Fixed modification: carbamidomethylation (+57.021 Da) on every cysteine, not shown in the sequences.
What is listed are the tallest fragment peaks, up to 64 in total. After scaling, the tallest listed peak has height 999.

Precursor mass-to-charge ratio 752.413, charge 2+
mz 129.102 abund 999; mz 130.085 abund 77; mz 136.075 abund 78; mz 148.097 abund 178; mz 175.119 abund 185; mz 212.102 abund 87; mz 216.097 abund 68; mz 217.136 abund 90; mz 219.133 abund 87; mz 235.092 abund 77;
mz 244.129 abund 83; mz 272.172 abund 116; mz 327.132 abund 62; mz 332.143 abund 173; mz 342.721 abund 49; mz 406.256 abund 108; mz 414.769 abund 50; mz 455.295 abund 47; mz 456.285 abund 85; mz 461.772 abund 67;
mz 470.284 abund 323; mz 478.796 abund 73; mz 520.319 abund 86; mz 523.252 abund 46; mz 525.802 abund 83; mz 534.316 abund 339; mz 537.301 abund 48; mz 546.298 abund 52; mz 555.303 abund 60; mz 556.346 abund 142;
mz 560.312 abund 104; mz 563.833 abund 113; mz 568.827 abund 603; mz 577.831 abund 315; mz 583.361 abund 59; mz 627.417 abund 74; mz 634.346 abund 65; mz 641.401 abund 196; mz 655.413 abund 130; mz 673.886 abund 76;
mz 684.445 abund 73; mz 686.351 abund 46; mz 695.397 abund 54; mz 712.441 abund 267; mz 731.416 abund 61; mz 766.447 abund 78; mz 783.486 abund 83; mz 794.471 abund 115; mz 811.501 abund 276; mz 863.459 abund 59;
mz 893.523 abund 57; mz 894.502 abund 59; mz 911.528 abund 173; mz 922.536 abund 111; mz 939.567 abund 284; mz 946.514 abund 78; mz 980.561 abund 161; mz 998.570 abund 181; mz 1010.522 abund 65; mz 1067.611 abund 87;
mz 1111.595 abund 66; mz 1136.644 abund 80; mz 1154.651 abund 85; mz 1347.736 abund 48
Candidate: (me2)-QSLQK(me2)AVQQSMLS, highly likely
PTMs: dimethylation on the N-terminus and dimethylation on K5
Molecular formula: C64H114N18O21S
Explained intensity: 58%
Protein: Tax1-binding protein 3 (Tax1bp3, Q9DBG9)
Location: 112-124
Organism: Mus musculus
Residues the ladder does not order: L3-K5, L12-S13
Ion assignments: 129.102 (a1) | 216.097 (int(QS)) | 219.133 (y2) | 244.129 (b2) | 406.256 (b7²⁺) | 455.295 (int(QK(me2)AV)) | 461.772 (b8-NH3²⁺) | 470.284 (b8²⁺) | 525.802 (b9-NH3²⁺) | 534.316 (b9²⁺) | 568.827 (b10-H2O²⁺) | 577.831 (b10²⁺) | 634.346 (b11-H2O²⁺) | 641.401 (b5) | 684.445 (a6) | 695.397 (b6-NH3) | 712.441 (b6) | 794.471 (b7-NH3) | 811.501 (b7) | 922.536 (b8-NH3) | 939.567 (b8) | 1067.611 (b9) | 1136.644 (b10-H2O) | 1154.651 (b10) | 1347.736 (y12)

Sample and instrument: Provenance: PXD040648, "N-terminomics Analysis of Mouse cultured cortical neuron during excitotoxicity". The analysed material came from Mus musculus. Recorded for this sample: strain: C57BL/6; material: primary cortical neurons (embryonic, 7 days in vitro); medium: neurobasal medium with B27; extract: N-terminal peptide enrichment (TAILS); fraction: fraction 1. enzyme=trypsin. Acquisition: HCD on LTQ Orbitrap.